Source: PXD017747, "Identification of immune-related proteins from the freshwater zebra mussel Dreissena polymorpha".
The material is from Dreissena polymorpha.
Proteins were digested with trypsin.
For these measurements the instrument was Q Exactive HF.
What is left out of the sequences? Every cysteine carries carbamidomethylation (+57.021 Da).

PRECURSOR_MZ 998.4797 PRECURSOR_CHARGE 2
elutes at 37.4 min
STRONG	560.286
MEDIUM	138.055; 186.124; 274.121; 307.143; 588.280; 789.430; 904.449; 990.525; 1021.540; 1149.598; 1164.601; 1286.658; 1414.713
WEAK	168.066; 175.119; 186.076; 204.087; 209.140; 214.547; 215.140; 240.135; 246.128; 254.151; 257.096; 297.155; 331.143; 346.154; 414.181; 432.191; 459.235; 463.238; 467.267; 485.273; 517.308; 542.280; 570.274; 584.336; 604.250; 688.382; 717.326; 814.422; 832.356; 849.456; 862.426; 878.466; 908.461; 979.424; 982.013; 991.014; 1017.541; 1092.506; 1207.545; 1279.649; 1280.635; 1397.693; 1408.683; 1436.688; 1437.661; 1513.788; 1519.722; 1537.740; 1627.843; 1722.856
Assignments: 307.143 y2+ | 463.238 y4+ | 560.286 y5+ | 688.382 y6+ | 789.430 y7+ | 904.449 y8+ | 1017.541 y9+ | 1164.601 y10+ | 1279.649 y11+ | 1408.683 y12+ | 1537.740 y13+ | 1722.856 y15+ | 274.121 b2+ | 331.143 b3+ | 459.235 b4+ | 588.280 b5+ | 717.326 b6+ | 832.356 b7+ | 979.424 b8+ | 1092.506 b9+ | 1207.545 b10+ | 1436.688 b12+ | 1519.722 y13-H2O+ | 570.274 b5-H2O+ | 246.128 a2+ | 186.124 int GK | 254.151 int PGV | 346.154 int CGK | 414.181 int PGVC
Interpretation: LCGKEEDFIDTKPGVCK
Confidence in the match: high
PTMs: only the fixed ones
Molecular formula: C85H138N22O29S2
Calculated monoisotopic mass: 1994.9441 Da
Precursor mass error: +0.3 ppm
Intensity explained: 55%
Bond coverage: 13 of 16
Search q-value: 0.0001
Order not fixed by the main ion series: L1-C2, G14-V15, C16-K17